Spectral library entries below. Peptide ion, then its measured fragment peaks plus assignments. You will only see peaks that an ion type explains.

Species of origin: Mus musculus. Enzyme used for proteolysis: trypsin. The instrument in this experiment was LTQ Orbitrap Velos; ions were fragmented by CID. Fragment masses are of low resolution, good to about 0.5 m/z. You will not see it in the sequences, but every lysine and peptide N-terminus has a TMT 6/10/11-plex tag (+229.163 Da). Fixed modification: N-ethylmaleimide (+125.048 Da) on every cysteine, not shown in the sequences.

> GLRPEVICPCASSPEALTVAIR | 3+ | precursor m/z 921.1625
612.2	35	b8++
774.6	53	b10++
810.0	54	b11++
853.7	67	b12++
872.4	17	y8
888.1	68	b13-H2O++
897.1	71	b13++
969.6	100	y9
970.6	61	y9 iso1
990.6	27	y17++
994.5	24	b7
1010.4	22	b15++
1045.9	38	b16++
1102.3	20	b17++
1143.7	47	y11
1144.7	27	y11 iso1
1152.8	20	b18++
1214.7	19	y12
1539.8	23	y14
1540.7	28	y14 iso1
Estimated confidence: 0.99

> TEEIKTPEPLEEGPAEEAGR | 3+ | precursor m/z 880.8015
432.4	9	y4 or a2
460.2	8	b2
580.9	30	b6++
589.3	8	b3
694.2	100	b8++
729.5	9	y7
742.6	8	b9++
786.4	28	y8
787.4	12	y8 iso1
863.6	25	b11++
915.4	10	y9
928.3	33	b12++
956.7	18	b13++
970.2	19	y16++
1005.4	7	b14++
1044.5	11	y10
1045.4	8	y10 iso1
1091.4	21	y18++
1105.4	17	b16++
1155.8	8	y19++
1160.5	10	b6 or b17-H2O++
1170.0	15	b17++
1254.5	50	y12
1255.5	41	y12 iso1
1480.6	21	y14
1481.6	22	y14 iso1
Estimated confidence: 0.99

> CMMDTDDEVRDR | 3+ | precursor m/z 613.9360
273.3	16	y4++
290.2	4	y2
337.7	29	y5++
395.2	53	y6++
429.2	12	y3-NH3
430.3	3	y3-NH3 iso1
494.3	9	y8-H2O++
503.3	100	y8++
608.0	9	prec-H2O+++
691.9	6	y11++
720.2	8	b3
775.8	4	b10++
833.3	73	b11++
835.3	75	b4
836.3	11	b4 iso1
936.3	3	b5
1051.5	29	b6
1052.5	3	b6 iso1
1166.3	17	b7
1295.4	4	b8
Estimated confidence: 0.99